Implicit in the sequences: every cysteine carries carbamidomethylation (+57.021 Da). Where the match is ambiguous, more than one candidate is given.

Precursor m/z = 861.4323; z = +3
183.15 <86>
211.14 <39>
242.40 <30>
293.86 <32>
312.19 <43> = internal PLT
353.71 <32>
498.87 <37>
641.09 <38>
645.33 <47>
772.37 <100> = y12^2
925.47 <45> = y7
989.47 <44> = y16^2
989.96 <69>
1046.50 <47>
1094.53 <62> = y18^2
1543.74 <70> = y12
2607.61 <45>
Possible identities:
1. (pyro)-QGILPLTFADPKDYDKIEQHDR [0.60]
2. something unlisted [0.40]
Measured neutral mass: 2581.275 Da

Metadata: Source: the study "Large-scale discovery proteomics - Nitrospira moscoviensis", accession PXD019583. Species sampled: Nitrospira moscoviensis. The sample: run type: fraction series; strain: M-1; genome: NZ_CP011801.1; material: cells; medium: NOB mineral salts medium with nitrite; setting: membrane bioreactor, steady state; extract: soluble protein fraction, high pH reversed-phase fractionated; fraction: high pH fraction 5. The proteins underwent trypsin digestion. Spectra were acquired on Q Exactive.